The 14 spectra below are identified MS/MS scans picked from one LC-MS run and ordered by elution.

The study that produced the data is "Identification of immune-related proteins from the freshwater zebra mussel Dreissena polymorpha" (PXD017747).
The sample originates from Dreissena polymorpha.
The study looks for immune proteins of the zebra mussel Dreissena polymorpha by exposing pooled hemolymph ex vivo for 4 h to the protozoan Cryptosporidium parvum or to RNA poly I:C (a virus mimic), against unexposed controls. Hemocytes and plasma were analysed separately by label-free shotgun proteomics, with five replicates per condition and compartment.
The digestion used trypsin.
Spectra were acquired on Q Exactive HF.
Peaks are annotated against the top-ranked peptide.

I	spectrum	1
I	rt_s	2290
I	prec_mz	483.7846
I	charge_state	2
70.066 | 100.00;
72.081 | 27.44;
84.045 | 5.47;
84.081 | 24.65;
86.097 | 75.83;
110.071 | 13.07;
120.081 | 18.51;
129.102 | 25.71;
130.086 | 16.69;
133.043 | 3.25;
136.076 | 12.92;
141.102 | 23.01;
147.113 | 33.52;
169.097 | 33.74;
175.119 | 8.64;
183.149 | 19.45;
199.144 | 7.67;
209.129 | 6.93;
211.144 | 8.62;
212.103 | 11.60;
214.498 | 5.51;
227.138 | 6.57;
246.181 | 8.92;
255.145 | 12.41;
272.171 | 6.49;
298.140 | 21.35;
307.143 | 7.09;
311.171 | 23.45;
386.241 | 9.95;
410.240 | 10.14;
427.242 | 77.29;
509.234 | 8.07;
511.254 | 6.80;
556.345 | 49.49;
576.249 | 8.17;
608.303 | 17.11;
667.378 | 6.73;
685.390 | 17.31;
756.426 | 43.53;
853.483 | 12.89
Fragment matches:
* 147.113 = y1 +K
* 246.181 = y2 +V
* 556.345 = y5 +PNV
* 685.390 = y6 +E
* 756.426 = y7 +A
* 853.483 = y8 +P
* 427.242 = y8++
* 211.144 = b2 +LP
* 129.102 = y1-H2O
* 130.086 = y1-NH3
* 667.378 = y6-H2O
* 183.149 = a2
* 141.102 = int. PA-CO
* 169.097 = int. PA
* 199.144 = int. VV
* 212.103 = int. PN
* 298.140 = int. PAE
* 311.171 = int. PNV
* 410.240 = int. PNVV
* 509.234 = int. PAEPN
* 608.303 = int. PAEPNV
* 70.066 = P immonium
* 72.081 = V immonium
* 84.045 = E-H2O immonium
* 84.081 = K-NH3 immonium
* 86.097 = L/I immonium
Best match: LPAEPNVVK
Estimated probability: 0.99
PTMs: none
Precursor error: +0.1 ppm
Source protein: Maltase (DPMN_083432, A0A9D3Y8W0)
Residues: 1988-1996
Species: Dreissena polymorpha
Observed mass: 965.555 Da
Order not fixed by the main ion series: P5-V7

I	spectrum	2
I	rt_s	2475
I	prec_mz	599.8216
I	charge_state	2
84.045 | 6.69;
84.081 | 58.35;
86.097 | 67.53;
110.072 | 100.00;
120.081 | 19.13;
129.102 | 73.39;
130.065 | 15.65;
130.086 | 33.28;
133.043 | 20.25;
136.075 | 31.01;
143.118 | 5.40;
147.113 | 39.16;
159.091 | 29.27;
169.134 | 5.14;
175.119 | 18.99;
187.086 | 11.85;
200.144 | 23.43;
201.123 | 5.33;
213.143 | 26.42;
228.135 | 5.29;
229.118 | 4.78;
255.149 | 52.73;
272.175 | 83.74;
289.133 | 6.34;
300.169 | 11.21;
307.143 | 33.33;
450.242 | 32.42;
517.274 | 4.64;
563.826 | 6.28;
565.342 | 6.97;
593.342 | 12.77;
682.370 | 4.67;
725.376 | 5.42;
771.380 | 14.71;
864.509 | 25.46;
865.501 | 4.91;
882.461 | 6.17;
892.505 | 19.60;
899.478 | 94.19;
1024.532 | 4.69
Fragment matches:
* 147.113 = y1 +K
* 307.143 = y2 +C[Carbamidomethyl]
* 899.478 = y7
* 450.242 = y7++
* 300.169 = b2 +WL
* 682.370 = b5 +PRE
* 892.505 = b7 +PI
* 129.102 = y1-H2O
* 130.086 = y1-NH3
* 289.133 = y2-H2O
* 272.175 = a2
* 864.509 = a7
* 593.342 = int. PREPI
* 84.045 = E-H2O immonium
* 84.081 = K-NH3 immonium
* 86.097 = L/I immonium
* 133.043 = C(cam) immonium
* 159.091 = W immonium
Best match: WLPREPIC[Carbamidomethyl]K
Estimated probability: 0.95
PTMs: carbamidomethylation on C8
Precursor error: -3.5 ppm
Observed mass: 1197.629 Da
Order not fixed by the main ion series: W1-L2, P3-E5, P6-I7

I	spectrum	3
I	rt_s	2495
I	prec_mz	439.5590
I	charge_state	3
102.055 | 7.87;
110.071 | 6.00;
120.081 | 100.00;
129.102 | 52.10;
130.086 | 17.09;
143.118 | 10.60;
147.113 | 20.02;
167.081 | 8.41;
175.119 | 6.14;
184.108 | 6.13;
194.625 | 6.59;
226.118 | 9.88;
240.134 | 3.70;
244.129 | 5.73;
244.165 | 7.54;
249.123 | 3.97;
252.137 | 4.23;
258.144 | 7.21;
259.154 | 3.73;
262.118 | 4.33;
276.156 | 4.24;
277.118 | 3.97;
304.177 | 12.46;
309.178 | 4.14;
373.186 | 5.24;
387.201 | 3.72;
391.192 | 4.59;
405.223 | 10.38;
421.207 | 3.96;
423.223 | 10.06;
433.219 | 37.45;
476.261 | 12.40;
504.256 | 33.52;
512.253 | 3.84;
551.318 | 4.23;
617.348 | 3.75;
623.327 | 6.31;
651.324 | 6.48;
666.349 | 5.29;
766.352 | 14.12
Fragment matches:
* 147.113 = y1 +K
* 276.156 = y2 +E
* 423.223 = y3 +F
* 551.318 = y4 +K
* 666.349 = y5 +D
* 304.177 = b2 +RF
* 433.219 = b3 +E
* 504.256 = b4 +A
* 651.324 = b5 +F
* 766.352 = b6 +D
* 129.102 = y1-H2O
* 130.086 = y1-NH3
* 258.144 = y2-H2O
* 512.253 = b8-H2O++
* 405.223 = a3
* 476.261 = a4
* 623.327 = a5
* 244.129 = int. DK
* 249.123 = int. FE-CO
* 277.118 = int. FE
* 102.055 = E immonium
* 120.081 = F immonium
Best match: RFEAFDKFEK
Estimated probability: 0.99
PTMs: none
Precursor error: -0.7 ppm
Source protein: Uncharacterized protein (DPMN_031324, A0A9D4RH80)
Residues: 1162-1171
Species: Dreissena polymorpha
Observed mass: 1315.655 Da
Order not fixed by the main ion series: R1-F2

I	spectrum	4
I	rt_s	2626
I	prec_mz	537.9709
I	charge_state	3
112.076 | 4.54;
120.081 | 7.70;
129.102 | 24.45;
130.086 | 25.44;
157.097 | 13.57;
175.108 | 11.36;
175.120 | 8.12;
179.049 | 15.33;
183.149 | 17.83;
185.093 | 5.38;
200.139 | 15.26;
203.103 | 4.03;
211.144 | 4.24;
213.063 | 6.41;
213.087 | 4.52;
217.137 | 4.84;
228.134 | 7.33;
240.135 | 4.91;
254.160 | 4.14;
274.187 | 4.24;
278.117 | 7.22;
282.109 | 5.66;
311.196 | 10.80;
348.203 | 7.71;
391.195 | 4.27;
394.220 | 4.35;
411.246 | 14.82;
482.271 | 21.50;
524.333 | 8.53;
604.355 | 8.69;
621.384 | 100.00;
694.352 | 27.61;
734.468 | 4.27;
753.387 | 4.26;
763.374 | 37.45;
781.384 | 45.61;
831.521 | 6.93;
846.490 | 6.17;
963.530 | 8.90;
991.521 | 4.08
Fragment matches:
* 175.120 = y1 +R
* 274.187 = y2 +V
* 411.246 = y3 +H
* 524.333 = y4 +L
* 621.384 = y5 +P
* 311.196 = y5++
* 734.468 = y6 +I
* 831.521 = y7 +P
* 254.160 = b2 +RP
* 482.271 = b4 +VE
* 694.352 = b6 +PD
* 781.384 = b7 +S
* 391.195 = b7++
* 991.521 = b9 +PI
* 394.220 = y3-NH3
* 604.355 = y5-NH3
* 763.374 = b7-H2O
* 753.387 = a7
* 963.530 = a9
* 157.097 = int. SP-CO
* 183.149 = int. PI-CO
* 185.093 = int. SP
* 211.144 = int. PI
* 213.087 = int. PD
* 348.203 = int. PLH
Best match: RPVEPDSPIPLHVR
Estimated probability: 0.99
PTMs: none
Precursor error: +1.0 ppm
Source protein: Maltase (DPMN_083432, A0A9D3Y8W0)
Residues: 1769-1782
Species: Dreissena polymorpha
Observed mass: 1610.891 Da
Order not fixed by the main ion series: R1-P2, V3-E4, P5-D6

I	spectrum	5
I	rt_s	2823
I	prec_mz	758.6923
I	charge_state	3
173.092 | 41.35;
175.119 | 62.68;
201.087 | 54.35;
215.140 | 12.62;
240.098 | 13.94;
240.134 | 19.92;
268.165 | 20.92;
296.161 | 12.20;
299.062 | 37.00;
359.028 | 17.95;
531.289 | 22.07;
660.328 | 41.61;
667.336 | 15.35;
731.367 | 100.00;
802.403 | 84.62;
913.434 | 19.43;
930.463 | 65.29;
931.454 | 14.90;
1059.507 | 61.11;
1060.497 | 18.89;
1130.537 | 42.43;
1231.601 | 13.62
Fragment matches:
* 175.119 = y1 +R
* 531.289 = y4 +QLD
* 660.328 = y5 +E
* 731.367 = y6 +A
* 802.403 = y7 +A
* 930.463 = y8 +Q
* 1059.507 = y9 +E
* 1130.537 = y10 +A
* 1231.601 = y11 +T
* 201.087 = b2 +EA
* 913.434 = y8-NH3
* 296.161 = b3-H2O
* 667.336 = b6-H2O
* 173.092 = a2
Best match: EALEKNPNM[Oxidation]TAEQAAEQLDR
Estimated probability: 0.99
PTMs: oxidation on M9
Precursor error: -1.9 ppm
Source protein: Proteasome subunit beta (DPMN_066479, A0A9D3YU37)
Residues: 188-207
Species: Dreissena polymorpha
Observed mass: 2273.055 Da
Order not fixed by the main ion series: E1-A2, L3-M9, Q17-D19

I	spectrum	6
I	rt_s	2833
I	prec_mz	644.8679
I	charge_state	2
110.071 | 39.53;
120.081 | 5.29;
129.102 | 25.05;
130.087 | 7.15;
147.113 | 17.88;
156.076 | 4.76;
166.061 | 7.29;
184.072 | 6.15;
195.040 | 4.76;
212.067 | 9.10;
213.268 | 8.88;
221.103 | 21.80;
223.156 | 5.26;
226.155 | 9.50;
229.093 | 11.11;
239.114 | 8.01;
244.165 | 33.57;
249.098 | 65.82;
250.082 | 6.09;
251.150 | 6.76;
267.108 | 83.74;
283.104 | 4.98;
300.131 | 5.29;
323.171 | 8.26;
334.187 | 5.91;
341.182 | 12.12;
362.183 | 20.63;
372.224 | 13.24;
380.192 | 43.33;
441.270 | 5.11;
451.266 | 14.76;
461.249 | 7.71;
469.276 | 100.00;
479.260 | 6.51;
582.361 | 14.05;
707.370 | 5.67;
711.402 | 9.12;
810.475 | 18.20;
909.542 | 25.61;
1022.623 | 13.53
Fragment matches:
* 147.113 = y1 +K
* 372.224 = y4 +PGA
* 469.276 = y5 +P
* 582.361 = y6 +L
* 711.402 = y7 +E
* 810.475 = y8 +V
* 909.542 = y9 +V
* 1022.623 = y10 +I
* 267.108 = b2 +EH
* 380.192 = b3 +I
* 479.260 = b4 +V
* 707.370 = b6 +VE
* 129.102 = y1-H2O
* 130.087 = y1-NH3
* 249.098 = b2-H2O
* 362.183 = b3-H2O
* 461.249 = b4-H2O
* 239.114 = a2
* 451.266 = a4
* 223.156 = int. HI-CO
* 251.150 = int. HI
* 323.171 = int. PPGA
* 441.270 = int. IVVE
* 110.071 = H immonium
Best match: EHIVVELPPGAK
Estimated probability: 0.99
PTMs: none
Precursor error: +2.0 ppm
Source protein: Reelin (DPMN_131701, A0A9D4FR46)
Residues: 356-367
Species: Dreissena polymorpha
Observed mass: 1287.721 Da
Order not fixed by the main ion series: E1-H2, P9-A11

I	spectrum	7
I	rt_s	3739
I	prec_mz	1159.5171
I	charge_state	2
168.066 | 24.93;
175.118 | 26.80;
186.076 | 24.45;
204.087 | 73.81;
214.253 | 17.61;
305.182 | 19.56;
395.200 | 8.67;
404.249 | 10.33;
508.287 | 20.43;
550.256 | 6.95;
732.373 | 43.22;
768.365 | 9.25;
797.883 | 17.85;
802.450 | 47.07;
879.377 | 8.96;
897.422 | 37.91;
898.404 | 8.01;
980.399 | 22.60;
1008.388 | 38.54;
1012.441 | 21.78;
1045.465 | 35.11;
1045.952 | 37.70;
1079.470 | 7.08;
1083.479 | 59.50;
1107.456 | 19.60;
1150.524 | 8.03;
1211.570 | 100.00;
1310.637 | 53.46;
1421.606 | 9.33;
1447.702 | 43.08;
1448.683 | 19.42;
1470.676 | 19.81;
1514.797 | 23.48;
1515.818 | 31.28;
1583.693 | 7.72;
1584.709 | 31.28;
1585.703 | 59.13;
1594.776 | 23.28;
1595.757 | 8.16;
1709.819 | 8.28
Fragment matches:
* 175.118 = y1 +R
* 768.365 = y6
* 897.422 = y7 +E
* 1012.441 = y8 +D
* 1083.479 = y9 +A
* 1211.570 = y10 +K
* 1310.637 = y11 +V
* 1447.702 = y12 +H
* 1594.776 = y13 +F
* 797.883 = y13++
* 1709.819 = y14 +D
* 1045.465 = y17++ +GC[Carbamidomethyl]Y
* 1008.388 = b8
* 1107.456 = b9 +V
* 1421.606 = b12 +KAD
* 980.399 = a8
* 1150.524 = precursor-H2O++
Best match: IDGC[Carbamidomethyl]YDFHVKADEM[Oxidation]ELGFR
Estimated probability: 0.99
PTMs: carbamidomethylation on C4 and oxidation on M14
Precursor error: +2.3 ppm
Source protein: Alpha-2-macroglobulin (DPMN_107739, A0A9D4K7I7)
Residues: 317-335
Species: Dreissena polymorpha
Observed mass: 2317.020 Da
Order not fixed by the main ion series: I1-D2, G3-Y5, M14-F18

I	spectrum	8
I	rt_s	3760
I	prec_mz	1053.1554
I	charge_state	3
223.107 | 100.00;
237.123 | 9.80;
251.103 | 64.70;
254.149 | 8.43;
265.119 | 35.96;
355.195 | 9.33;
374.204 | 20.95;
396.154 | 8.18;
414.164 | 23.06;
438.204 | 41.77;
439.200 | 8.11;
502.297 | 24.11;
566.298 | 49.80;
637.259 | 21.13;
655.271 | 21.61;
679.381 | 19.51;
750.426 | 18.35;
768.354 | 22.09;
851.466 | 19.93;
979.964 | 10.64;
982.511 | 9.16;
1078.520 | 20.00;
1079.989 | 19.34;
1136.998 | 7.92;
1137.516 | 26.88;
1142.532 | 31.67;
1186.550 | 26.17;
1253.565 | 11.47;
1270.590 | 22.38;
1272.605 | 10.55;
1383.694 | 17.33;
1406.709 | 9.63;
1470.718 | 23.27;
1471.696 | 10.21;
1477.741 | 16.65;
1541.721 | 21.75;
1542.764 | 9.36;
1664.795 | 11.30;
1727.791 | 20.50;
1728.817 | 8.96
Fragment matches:
* 438.204 = y4
* 566.298 = y5 +K
* 679.381 = y6 +I
* 750.426 = y7 +A
* 851.466 = y8 +T
* 982.511 = y9 +M
* 1142.532 = y10 +C[Carbamidomethyl]
* 1270.590 = y11 +Q
* 1383.694 = y12 +I
* 1470.718 = y13 +S
* 1541.721 = y14 +A
* 1727.791 = y16 +GE
* 1079.989 = y20++
* 1136.998 = y21++ +N
* 1186.550 = y22++ +V
* 251.103 = b2 +SY
* 414.164 = b3 +Y
* 374.204 = y4-CH4SO
* 502.297 = y5-CH4SO
* 1253.565 = y11-NH3
* 1406.709 = y13-CH4SO
* 1477.741 = y14-CH4SO
* 396.154 = b3-H2O
* 655.271 = b6-H2O
* 768.354 = b7-H2O
* 223.107 = a2
* 237.123 = int. YT-CO
* 265.119 = int. YT
Best match: SYYTGTIVNSNTEGEASIQC[Carbamidomethyl]MTAIKGM[Oxidation]SK
Estimated probability: 0.99
PTMs: carbamidomethylation on C20 and oxidation on M27
Precursor error: +1.0 ppm
Source protein: Uncharacterized protein (DPMN_145644, A0A9D4J1D9)
Residues: 304-332
Species: Dreissena polymorpha
Observed mass: 3156.444 Da
Order not fixed by the main ion series: S1-Y2, T4-I7, S10-E13, G14-E15, G26-K29

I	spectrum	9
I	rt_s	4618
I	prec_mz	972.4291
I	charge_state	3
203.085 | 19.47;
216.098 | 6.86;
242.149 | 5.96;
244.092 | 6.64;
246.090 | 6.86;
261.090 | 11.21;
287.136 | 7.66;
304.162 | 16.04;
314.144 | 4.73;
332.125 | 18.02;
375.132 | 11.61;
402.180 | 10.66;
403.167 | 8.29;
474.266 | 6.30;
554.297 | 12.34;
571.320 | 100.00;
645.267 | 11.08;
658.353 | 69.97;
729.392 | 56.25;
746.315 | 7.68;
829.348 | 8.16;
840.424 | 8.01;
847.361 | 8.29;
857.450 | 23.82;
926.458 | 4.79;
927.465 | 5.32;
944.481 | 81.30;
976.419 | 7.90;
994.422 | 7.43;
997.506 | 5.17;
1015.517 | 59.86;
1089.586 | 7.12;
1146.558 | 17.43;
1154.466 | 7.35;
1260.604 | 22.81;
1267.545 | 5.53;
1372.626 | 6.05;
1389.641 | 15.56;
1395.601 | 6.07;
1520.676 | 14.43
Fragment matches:
* 304.162 = y2 +ER
* 474.266 = y4 +GI
* 571.320 = y5 +P
* 658.353 = y6 +S
* 729.392 = y7 +A
* 857.450 = y8 +Q
* 944.481 = y9 +S
* 1015.517 = y10 +A
* 1146.558 = y11 +M
* 1260.604 = y12 +N
* 1389.641 = y13 +E
* 1520.676 = y14 +M
* 203.085 = b2 +AM
* 332.125 = b3 +E
* 403.167 = b4 +A
* 645.267 = b7 +GGQ
* 746.315 = b8 +T
* 847.361 = b9 +T
* 994.422 = b10 +F
* 1154.466 = b11 +C[Carbamidomethyl]
* 1267.545 = b12 +L
* 1395.601 = b13 +Q
* 287.136 = y2-NH3
* 554.297 = y5-NH3
* 840.424 = y8-NH3
* 927.465 = y9-NH3
* 997.506 = y10-H2O
* 1372.626 = y13-NH3
* 829.348 = b9-H2O
* 976.419 = b10-H2O
* 216.098 = int. SQ
* 242.149 = int. LQ
* 244.092 = int. EN
* 246.090 = int. NM
* 261.090 = int. ME
* 314.144 = int. AGGQ
* 375.132 = int. MEN
* 402.180 = int. C[Carbamidomethyl]LQ
Best match: AMEAGGQTTFC[Carbamidomethyl]LQMENMASQASPGIER
Estimated probability: 0.99
PTMs: carbamidomethylation on C11
Precursor error: -2.2 ppm
Source protein: Alpha-2-macroglobulin (DPMN_107739, A0A9D4K7I7)
Residues: 33-59
Species: Dreissena polymorpha
Observed mass: 2914.265 Da
Order not fixed by the main ion series: A1-M2, G5-Q7, G24-I25, E26-R27

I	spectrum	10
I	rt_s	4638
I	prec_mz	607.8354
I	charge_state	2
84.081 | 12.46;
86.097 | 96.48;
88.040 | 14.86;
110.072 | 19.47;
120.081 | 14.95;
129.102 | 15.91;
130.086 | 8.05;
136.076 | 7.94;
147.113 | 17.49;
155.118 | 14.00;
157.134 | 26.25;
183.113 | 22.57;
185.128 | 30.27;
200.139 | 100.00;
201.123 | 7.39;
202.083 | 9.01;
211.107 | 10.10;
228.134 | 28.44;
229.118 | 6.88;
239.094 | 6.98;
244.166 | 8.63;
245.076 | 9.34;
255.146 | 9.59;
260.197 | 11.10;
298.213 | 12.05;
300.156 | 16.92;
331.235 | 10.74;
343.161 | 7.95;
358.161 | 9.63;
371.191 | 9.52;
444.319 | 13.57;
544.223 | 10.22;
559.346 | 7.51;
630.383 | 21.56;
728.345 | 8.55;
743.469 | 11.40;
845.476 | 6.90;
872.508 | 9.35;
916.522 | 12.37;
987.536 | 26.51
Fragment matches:
* 147.113 = y1 +K
* 260.197 = y2 +L
* 331.235 = y3 +A
* 444.319 = y4 +L
* 559.346 = y5 +D
* 630.383 = y6 +A
* 743.469 = y7 +I
* 872.508 = y8 +E
* 987.536 = y9 +D
* 228.134 = b2 +NL
* 343.161 = b3 +D
* 129.102 = y1-H2O
* 130.086 = y1-NH3
* 211.107 = b2-NH3
* 200.139 = a2
* 157.134 = int. IA-CO
* 185.128 = int. IA
* 201.123 = int. LD-CO
* 229.118 = int. LD
* 245.076 = int. DE
* 298.213 = int. LAL
* 300.156 = int. IAD
* 358.161 = int. LDE
* 371.191 = int. ADLA
* 84.081 = K-NH3 immonium
* 86.097 = L/I immonium
* 88.040 = D immonium
Best match: NLDEIADLALK
Estimated probability: 0.99
PTMs: none
Precursor error: +0.7 ppm
Source protein: Xylose isomerase (DPMN_174954, A0A9D4E4B6)
Residues: 143-153
Species: Dreissena polymorpha
Observed mass: 1213.656 Da
Order not fixed by the main ion series: N1-L2

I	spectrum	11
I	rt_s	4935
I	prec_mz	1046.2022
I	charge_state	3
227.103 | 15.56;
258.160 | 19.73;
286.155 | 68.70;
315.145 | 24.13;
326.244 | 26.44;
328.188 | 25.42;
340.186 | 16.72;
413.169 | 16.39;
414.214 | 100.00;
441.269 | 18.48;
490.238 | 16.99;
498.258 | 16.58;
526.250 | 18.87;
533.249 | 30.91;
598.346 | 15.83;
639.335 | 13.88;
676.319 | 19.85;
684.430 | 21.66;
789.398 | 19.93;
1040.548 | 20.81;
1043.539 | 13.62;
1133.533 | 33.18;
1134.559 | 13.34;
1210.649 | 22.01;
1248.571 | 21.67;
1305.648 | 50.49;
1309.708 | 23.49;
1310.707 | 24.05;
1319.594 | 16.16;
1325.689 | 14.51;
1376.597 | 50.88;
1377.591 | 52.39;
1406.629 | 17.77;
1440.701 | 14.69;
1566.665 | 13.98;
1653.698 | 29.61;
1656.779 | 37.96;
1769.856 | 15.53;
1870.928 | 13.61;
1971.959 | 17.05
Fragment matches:
* 598.346 = y5
* 1040.548 = y9
* 1210.649 = y11 +AV
* 1325.689 = y12 +D
* 1440.701 = y13 +D
* 1656.779 = y15 +TD
* 1769.856 = y16 +I
* 1870.928 = y17 +T
* 1971.959 = y18 +T
* 1305.648 = y24++
* 286.155 = b2 +VW
* 414.214 = b3 +Q
* 258.160 = a2
* 227.103 = int. PE
* 315.145 = int. WQ
* 340.186 = int. IPE
* 413.169 = int. PEEG
* 526.250 = int. PEEGI
* 639.335 = int. PEEGIL
Best match: VWQIPEEGILTTITDDDAVAELEGHTKR
Estimated probability: 0.90
PTMs: none
Precursor error: +3.9 ppm
Source protein: Coronin (DPMN_178952, A0A9D4EDQ1)
Residues: 107-134
Species: Dreissena polymorpha
Observed mass: 3135.585 Da
Order not fixed by the main ion series: V1-W2, P5-L10, T14-D15, A18-V19, A20-E23, G24-R28

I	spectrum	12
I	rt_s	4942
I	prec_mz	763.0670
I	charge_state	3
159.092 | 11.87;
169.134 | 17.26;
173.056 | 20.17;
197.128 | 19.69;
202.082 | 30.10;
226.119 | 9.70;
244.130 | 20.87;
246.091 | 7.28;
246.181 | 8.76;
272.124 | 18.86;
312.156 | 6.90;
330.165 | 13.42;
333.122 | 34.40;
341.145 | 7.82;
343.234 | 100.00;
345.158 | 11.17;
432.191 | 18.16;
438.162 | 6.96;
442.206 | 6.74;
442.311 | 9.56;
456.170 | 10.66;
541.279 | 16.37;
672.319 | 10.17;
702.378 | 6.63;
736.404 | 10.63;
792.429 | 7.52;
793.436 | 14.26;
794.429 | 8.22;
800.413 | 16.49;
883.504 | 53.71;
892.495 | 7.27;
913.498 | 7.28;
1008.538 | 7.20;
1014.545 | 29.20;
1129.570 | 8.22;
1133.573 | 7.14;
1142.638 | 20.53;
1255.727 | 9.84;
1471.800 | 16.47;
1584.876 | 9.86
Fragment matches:
* 246.181 = y2 +VK
* 343.234 = y3 +P
* 883.504 = y8
* 1014.545 = y9 +M
* 1142.638 = y10 +K
* 1255.727 = y11 +I
* 1471.800 = y13 +SE
* 736.404 = y13++
* 1584.876 = y14 +I
* 1008.538 = y18++
* 173.056 = b2 +DG
* 272.124 = b3 +V
* 341.145 = b4-H2O
* 456.170 = b5-NH3
* 244.130 = a3
* 169.134 = int. VP-CO
* 197.128 = int. VP
* 202.082 = int. SN
* 246.091 = int. NM
* 312.156 = int. ISE-H2O
* 330.165 = int. ISE
* 333.122 = int. SNM
* 345.158 = int. NMV
* 432.191 = int. VSNM
* 442.206 = int. PTGW
* 541.279 = int. PTGWV
* 159.092 = W immonium
Best match: DGVSNMVISEIKMPTGWVPVK
Estimated probability: 0.99
PTMs: none
Precursor error: +1.7 ppm
Source protein: Uncharacterized protein (DPMN_108189, A0A9D4QKP6)
Residues: 733-753
Species: Dreissena polymorpha
Observed mass: 2286.179 Da
Order not fixed by the main ion series: D1-G2, S4-V7, S9-E10, P14-V18, V20-K21

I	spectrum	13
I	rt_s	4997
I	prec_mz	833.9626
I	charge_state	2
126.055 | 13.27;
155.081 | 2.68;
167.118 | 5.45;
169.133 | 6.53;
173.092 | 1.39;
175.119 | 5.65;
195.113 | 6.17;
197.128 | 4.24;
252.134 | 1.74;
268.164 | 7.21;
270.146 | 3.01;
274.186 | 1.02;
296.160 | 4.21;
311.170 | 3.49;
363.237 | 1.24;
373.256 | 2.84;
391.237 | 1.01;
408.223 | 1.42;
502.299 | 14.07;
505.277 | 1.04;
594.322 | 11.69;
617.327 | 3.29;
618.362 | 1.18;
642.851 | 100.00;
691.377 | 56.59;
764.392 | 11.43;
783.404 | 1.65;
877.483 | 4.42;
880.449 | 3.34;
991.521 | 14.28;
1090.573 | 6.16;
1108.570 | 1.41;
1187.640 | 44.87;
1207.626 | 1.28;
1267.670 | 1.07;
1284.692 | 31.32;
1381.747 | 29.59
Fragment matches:
* 175.119 = y1 +R
* 274.186 = y2 +V
* 373.256 = y3 +V
* 502.299 = y4 +E
* 617.327 = y5 +D
* 764.392 = y6 +F
* 877.483 = y7 +I
* 991.521 = y8 +N
* 1187.640 = y10 +PV
* 594.322 = y10++
* 1284.692 = y11 +P
* 642.851 = y11++
* 1381.747 = y12 +P
* 691.377 = y12++
* 173.092 = b2 +AT
* 1267.670 = y11-NH3
* 155.081 = b2-H2O
* 268.164 = b3-H2O
* 167.118 = int. PP-CO
* 169.133 = int. PV-CO
* 195.113 = int. PP
* 197.128 = int. PV
* 311.170 = int. PVN
* 391.237 = int. PPPV
* 408.223 = int. PPVN
* 505.277 = int. PPPVN
* 618.362 = int. PPPVNI
Best match: ATIPPPVNIFDEVVR
Estimated probability: 0.99
PTMs: none
Precursor error: +1.0 ppm
Source protein: Uncharacterized protein (DPMN_108715, A0A9D4K9F4)
Residues: 905-919
Species: Dreissena polymorpha
Observed mass: 1665.911 Da
Order not fixed by the main ion series: A1-T2, P6-V7

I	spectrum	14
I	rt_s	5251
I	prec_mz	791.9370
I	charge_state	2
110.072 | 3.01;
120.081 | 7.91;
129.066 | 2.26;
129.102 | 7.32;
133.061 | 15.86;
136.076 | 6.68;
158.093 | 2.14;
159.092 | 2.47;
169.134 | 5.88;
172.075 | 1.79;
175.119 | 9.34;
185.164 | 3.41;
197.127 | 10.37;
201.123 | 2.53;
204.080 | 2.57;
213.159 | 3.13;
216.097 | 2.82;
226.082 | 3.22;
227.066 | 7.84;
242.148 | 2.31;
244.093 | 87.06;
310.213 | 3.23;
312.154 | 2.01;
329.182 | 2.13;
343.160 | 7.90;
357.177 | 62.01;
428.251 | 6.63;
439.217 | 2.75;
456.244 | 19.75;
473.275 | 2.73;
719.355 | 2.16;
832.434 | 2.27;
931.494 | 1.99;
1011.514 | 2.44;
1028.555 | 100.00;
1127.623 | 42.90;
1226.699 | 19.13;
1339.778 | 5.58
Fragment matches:
* 175.119 = y1 +R
* 719.355 = y5
* 832.434 = y6 +I
* 931.494 = y7 +V
* 1028.555 = y8 +P
* 1127.623 = y9 +V
* 1226.699 = y10 +V
* 1339.778 = y11 +L
* 244.093 = b2 +DQ
* 357.177 = b3 +L
* 456.244 = b4 +V
* 158.093 = y1-NH3
* 226.082 = b2-H2O
* 227.066 = b2-NH3
* 439.217 = b4-NH3
* 216.097 = a2
* 329.182 = a3
* 428.251 = a4
* 169.134 = int. VP-CO
* 185.164 = int. LV-CO
* 197.127 = int. VP
* 213.159 = int. LV
* 242.148 = int. QL
* 310.213 = int. PVI
* 473.275 = int. PVIY
* 120.081 = F immonium
* 136.076 = Y immonium
Best match: DQLVVPVIYFYAR
Estimated probability: 0.99
PTMs: none
Precursor error: +2.5 ppm
Source protein: C1q domain-containing protein (DPMN_190397, A0A9D4DU40)
Residues: 132-144
Species: Dreissena polymorpha
Observed mass: 1581.859 Da
Order not fixed by the main ion series: D1-Q2, Y9-A12